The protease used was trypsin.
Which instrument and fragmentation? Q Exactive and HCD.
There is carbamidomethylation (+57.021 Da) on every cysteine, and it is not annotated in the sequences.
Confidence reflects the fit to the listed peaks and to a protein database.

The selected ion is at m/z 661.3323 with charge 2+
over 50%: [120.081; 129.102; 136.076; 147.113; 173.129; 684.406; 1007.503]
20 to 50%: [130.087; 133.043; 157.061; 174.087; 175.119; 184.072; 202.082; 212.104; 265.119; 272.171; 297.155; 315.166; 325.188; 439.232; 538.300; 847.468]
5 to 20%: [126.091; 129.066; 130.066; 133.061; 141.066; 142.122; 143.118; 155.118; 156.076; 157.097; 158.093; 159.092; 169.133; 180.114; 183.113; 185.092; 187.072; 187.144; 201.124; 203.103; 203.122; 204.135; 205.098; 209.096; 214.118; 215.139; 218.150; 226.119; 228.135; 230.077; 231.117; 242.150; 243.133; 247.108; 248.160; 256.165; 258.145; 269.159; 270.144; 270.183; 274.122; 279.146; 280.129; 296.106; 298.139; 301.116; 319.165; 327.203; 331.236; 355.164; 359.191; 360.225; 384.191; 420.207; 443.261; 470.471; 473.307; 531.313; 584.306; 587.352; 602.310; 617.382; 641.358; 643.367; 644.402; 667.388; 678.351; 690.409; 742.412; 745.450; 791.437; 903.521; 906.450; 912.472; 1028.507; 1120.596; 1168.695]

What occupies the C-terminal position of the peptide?
K (lysine).

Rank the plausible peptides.
NSICYPNLNVK
How sure: confident, 99%

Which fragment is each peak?
y6 = 684.406, y1-H2O = 129.102, imm Y = 136.076, y1 = 147.113, y8 = 1007.503, y1-NH3 = 130.087, b2 = 202.082, y7 = 847.468, b3-H2O = 297.155, b3 = 315.166, imm C(cam) = 133.043, a2 = 174.087, int(PNLN) = 439.232, b2-H2O = 184.072, int(PNL) = 325.188, int(PNLNV) = 538.300, y3 = 360.225, y9 = 1120.596, b3-NH3 = 298.139, y4 = 473.307, int(LNV) = 327.203, y5 = 587.352